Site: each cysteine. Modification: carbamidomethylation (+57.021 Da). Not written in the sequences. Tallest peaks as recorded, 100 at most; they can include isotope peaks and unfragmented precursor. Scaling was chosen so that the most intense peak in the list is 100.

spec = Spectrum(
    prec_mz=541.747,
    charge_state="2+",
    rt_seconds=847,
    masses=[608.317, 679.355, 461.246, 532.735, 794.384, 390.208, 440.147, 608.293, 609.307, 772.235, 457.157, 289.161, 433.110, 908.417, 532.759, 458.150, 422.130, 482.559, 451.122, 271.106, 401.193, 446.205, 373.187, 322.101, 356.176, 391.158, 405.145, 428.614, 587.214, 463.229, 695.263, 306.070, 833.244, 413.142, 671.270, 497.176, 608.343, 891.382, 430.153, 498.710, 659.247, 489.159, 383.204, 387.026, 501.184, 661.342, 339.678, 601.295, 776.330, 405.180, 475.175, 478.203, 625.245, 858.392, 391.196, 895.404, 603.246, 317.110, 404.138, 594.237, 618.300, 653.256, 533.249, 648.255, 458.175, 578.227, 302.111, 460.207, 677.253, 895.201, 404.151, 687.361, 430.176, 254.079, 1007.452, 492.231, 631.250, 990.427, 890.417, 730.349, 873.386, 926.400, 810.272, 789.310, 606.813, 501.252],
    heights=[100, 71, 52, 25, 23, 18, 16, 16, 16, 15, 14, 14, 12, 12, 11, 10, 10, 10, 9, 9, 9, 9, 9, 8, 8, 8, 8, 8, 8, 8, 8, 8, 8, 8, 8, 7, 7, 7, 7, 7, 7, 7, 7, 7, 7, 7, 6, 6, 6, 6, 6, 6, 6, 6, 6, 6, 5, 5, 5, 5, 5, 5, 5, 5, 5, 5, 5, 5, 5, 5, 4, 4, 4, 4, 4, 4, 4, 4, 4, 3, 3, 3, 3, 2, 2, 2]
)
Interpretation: SSNDAFATGGR (99%)
Chemical formula: C43H67N15O18
Calculated monoisotopic mass: 1081.4789 Da
Bond coverage: 7 of 10
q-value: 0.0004
Protein: TolR protein (tolR, A0A0H3CEM6)
Protein's organism: Caulobacter vibrioides
Neutral mass: 1081.479 Da
Termini: one end was not made by the enzyme
Residues whose order the peaks leave open: G9-R11
Fragment ions: 271.106 b3-H2O, 289.161 y3, 317.110 internal SND, 373.187 y4-NH3, 390.208 y4, 391.196 internal AFAT, 404.138 b4, 446.205 y9-NH3²⁺, 458.150 b5-NH3, 461.246 y5, 475.175 b5, 532.735 precursor-H2O²⁺, 608.317 y6, 661.342 y7-H2O, 679.355 y7, 776.330 b8-H2O, 794.384 y8, 890.417 y9-H2O, 891.382 y9-NH3, 908.417 y9

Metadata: The biological source of the sample is Caulobacter vibrioides NA1000. Conditions of this sample: strain: NA1000; medium: PYE. For digestion, trypsin was used. Analysis was carried out on timsTOF Pro.